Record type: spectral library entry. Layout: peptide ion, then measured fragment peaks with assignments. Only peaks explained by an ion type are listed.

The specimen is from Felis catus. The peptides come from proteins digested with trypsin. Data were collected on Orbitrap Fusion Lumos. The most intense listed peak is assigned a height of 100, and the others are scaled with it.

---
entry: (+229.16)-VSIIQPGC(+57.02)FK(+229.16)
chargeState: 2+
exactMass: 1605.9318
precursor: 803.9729
mass_to_charge: [120.0806, 230.1698, 301.2433, 329.2384, 376.2751, 398.2590, 416.2705, 501.3590, 511.3437, 523.3424, 529.3540, 642.4388, 740.3983, 742.5017, 770.4964, 795.4569, 837.4482, 948.4805, 965.5037, 1078.5890, 1278.7064]
y: [4, 64, 18, 24, 27, 5, 28, 12, 8, 12, 33, 32, 9, 8, 36, 12, 100, 16, 15, 13, 14]
assignment: ["imm F", "intact tag", "a1", "b1", "y1", "b2-H2O", "b2", "a3", "b3-H2O", "y2", "b3", "b4", "y4", "a5", "b5", "p-NH3²⁺", "y5", "y6-NH3", "y6", "y7", "y9"]
ID confidence: 99%

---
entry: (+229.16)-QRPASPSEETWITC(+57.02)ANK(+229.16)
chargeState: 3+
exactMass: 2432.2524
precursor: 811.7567
mass_to_charge: [159.0912, 230.1698, 376.2761, 490.3183, 541.7939, 561.3552, 606.3133, 647.8340, 656.8386, 721.3851, 749.8777, 806.4175, 822.4332, 935.5190, 1121.6033, 1211.6202, 1312.6630]
y: [30, 28, 21, 36, 12, 39, 53, 19, 82, 36, 44, 20, 100, 34, 15, 13, 34]
assignment: ["imm W", "intact tag", "y1", "y2", "b8²⁺", "y3", "b9²⁺", "b10-H2O²⁺", "b10²⁺", "y4", "b11²⁺", "b12²⁺", "y5", "y6", "y7", "b9", "b10"]
ID confidence: 98%